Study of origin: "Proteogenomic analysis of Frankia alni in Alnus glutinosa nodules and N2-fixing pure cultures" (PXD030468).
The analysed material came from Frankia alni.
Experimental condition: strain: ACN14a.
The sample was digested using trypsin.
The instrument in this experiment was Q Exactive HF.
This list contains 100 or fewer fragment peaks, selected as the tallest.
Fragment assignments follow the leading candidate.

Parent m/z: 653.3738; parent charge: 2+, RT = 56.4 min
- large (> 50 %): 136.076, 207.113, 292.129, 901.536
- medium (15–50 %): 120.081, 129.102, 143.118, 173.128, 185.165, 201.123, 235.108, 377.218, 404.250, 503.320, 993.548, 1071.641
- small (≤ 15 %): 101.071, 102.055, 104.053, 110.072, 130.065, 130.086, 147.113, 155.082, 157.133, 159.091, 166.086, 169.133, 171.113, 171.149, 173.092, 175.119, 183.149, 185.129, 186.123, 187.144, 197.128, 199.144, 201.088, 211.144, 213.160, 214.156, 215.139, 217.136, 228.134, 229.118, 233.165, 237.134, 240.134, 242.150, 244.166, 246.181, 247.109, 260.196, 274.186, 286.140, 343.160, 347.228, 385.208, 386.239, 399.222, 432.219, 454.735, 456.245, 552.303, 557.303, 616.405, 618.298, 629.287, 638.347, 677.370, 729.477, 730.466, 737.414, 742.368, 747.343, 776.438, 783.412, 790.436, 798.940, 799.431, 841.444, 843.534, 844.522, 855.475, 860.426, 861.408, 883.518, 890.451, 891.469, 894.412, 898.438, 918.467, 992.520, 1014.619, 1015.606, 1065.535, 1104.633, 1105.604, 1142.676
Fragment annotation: 147.113 y1, 246.181 y2, 347.228 y3, 404.250 y4, 503.320 y5, 616.405 y6, 844.522 y8, 901.536 y9, 1014.619 y10, 1071.641 y11, 1142.676 y12, 235.108 b2, 292.129 b3, 129.102 y1-H2O, 130.086 y1-NH3, 386.239 y4-H2O, 883.518 y9-H2O, 207.113 a2, 143.118 int. GI-CO, 171.113 int. GI, 173.128 int. TV-CO, 185.165 int. IV-CO, 201.123 int. TV, 213.160 int. IV, 228.134 int. GIG, 229.118 int. DI, 242.150 int. AGI, 286.140 int. IGD, 343.160 int. GIGD, 399.222 int. IGDI, 136.076 immonium Y
Top hit: YAGIGDIIVGTVK (confidence 0.99)
Monoisotopic mass: 1304.7340 Da | Explained intensity: 58% | Backbone bonds with an ion: 11 of 12 | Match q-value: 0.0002 | Protein: Large ribosomal subunit protein uL14 (rplN, Q0RRR1) | Precursor neutral mass: 1304.733 Da